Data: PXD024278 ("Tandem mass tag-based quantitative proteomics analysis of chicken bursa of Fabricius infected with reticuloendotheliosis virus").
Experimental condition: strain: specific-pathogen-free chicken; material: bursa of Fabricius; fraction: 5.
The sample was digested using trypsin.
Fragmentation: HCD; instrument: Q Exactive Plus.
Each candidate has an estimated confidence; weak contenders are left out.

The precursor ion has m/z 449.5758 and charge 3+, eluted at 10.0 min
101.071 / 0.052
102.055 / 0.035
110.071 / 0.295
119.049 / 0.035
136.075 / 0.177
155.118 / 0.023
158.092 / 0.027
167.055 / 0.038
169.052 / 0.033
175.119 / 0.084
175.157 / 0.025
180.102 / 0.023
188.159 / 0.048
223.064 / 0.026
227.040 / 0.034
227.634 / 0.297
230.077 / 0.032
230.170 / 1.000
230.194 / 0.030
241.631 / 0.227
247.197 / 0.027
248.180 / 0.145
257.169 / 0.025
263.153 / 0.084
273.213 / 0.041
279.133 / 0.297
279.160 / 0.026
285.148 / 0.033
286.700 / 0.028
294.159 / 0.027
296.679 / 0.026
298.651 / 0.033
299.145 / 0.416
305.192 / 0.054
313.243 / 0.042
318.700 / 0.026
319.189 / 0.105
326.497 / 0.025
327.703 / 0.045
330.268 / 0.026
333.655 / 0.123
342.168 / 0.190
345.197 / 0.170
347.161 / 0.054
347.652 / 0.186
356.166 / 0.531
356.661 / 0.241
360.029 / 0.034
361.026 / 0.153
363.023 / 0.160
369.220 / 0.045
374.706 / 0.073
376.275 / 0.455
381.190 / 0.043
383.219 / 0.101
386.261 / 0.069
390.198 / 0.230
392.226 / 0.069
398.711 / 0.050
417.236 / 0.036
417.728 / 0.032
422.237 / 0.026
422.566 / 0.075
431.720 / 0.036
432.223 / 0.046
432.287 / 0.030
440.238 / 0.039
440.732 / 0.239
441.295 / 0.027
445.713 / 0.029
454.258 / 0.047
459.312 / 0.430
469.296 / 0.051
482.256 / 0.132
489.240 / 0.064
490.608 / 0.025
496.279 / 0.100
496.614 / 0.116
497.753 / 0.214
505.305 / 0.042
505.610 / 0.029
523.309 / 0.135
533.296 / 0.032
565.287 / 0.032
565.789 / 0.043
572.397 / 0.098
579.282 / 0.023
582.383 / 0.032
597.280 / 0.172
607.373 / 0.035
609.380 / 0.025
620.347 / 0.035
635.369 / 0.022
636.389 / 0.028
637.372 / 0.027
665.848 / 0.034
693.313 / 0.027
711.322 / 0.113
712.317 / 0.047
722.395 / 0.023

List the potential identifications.
(+229.16)-DHDNLM(+15.99)K(+229.16)
Estimated probability: 99%

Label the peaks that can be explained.
230.170 → intact tag
356.166 → b4²⁺
376.275 → y1
459.312 → y2-CH4SO
299.145 → b3²⁺
110.071 → imm(H)
241.631 → b2²⁺
347.652 → b4-NH3²⁺
597.280 → b3
345.197 → b1
523.309 → y2
482.256 → b2
711.322 → b4
572.397 → y3-CH4SO
347.161 → b4-H2O²⁺
454.258 → a2
286.700 → y3-CH4SO²⁺
636.389 → y3
693.313 → b4-H2O
318.700 → y3²⁺

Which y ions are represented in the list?
y1, y2 and y3.

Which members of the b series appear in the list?
b1, b2, b3 and b4.

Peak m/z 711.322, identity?
The ion b4 accounts for m/z 711.322: the first 4 residues (DHDN), charge 1+.